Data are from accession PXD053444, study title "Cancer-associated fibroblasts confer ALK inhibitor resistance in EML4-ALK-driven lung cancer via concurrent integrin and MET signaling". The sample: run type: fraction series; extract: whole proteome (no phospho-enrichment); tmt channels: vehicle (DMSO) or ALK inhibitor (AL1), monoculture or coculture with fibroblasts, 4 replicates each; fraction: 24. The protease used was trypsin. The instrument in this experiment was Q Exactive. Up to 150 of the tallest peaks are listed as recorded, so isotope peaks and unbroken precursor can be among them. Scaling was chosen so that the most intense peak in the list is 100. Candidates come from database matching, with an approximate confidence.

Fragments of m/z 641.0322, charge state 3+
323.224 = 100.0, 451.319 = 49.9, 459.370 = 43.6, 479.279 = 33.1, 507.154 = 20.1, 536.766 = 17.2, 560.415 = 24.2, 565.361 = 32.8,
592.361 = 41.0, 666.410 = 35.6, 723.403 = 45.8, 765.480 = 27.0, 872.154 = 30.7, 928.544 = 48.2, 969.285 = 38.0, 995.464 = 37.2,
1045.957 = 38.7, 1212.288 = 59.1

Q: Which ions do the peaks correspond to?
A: y1 at 451.319, b2 at 479.279, y2 at 565.361, b3 at 592.361, y3 at 666.410, b4 at 723.403, y4 at 765.480, y5 at 928.544

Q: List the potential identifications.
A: [+304.2071]-SSLMNRYVTNK[+304.2071], probability 99%